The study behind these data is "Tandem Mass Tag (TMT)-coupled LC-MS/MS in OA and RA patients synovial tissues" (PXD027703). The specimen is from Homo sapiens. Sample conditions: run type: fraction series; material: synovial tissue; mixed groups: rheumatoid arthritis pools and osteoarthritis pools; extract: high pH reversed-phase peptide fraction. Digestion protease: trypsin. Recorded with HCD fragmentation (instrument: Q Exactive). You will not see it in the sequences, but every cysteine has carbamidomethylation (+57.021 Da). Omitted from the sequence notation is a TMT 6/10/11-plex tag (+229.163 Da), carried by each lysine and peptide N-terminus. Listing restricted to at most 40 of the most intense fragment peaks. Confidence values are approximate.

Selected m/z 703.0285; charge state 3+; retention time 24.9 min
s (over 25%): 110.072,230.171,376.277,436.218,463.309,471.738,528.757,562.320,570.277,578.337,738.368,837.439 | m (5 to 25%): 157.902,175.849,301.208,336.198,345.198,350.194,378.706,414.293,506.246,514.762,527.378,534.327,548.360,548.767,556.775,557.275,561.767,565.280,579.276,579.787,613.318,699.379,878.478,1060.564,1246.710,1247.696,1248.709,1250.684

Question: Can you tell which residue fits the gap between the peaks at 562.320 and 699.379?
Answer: The match is histidine (H): gap 137.059, residue mass 137.059.

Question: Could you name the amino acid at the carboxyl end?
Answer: Lysine (K).

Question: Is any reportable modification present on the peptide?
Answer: Yes. Mods: deamidation on N13.

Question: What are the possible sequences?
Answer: FNAHGDANTIVCN[Deamidated]SK
Match probability: 0.99

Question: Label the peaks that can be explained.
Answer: 570.277 [b9-H2O++] | 463.309 [y2] | 230.171 [intact tag] | 436.218 [b6++] | 738.368 [y4] | 376.277 [y1] | 578.337 [y3] | 837.439 [y5] | 528.757 [b8++] | 562.320 [b3] | 110.072 [imm(H)] | 471.738 [b7++] | 579.276 [b9++] | 699.379 [b4] | 534.327 [a3] | 378.706 [b5++] | 350.194 [b4++]

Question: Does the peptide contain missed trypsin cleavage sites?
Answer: Zero.